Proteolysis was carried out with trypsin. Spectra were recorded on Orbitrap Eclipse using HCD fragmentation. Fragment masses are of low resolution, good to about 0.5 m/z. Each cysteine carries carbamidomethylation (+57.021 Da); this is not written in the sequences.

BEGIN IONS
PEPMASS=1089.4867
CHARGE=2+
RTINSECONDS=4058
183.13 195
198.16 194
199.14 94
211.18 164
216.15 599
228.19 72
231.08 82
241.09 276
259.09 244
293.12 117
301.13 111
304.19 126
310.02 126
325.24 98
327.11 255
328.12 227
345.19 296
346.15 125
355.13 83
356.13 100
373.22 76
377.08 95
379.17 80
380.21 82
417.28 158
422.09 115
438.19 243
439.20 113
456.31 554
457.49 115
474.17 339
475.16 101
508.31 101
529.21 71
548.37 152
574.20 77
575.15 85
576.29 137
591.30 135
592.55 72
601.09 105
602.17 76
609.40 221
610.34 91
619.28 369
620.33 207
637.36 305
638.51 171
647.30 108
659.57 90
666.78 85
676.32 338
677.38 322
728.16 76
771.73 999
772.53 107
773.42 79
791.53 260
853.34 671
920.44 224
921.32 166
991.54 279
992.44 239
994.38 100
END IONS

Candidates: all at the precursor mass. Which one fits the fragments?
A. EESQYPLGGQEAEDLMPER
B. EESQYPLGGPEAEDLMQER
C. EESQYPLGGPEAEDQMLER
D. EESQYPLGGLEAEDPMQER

Best fit: C

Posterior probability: 0.99
Marked peaks: 231.08 a2 | 241.09 b2-H2O | 259.09 b2 | 304.19 y2 | 346.15 b3 | 417.28 y3 | 456.31 b4-H2O | 457.49 b4-H2O 13C | 474.17 b4 | 475.16 b4 13C | 548.37 y4 | 609.40 y10(2+) or a5 | 619.28 b5-H2O | 637.36 b5 | 676.32 y5 | 771.73 y14(2+) | 791.53 y6 | 853.34 y15(2+) | 920.44 y7 | 921.32 y7 13C | 991.54 y8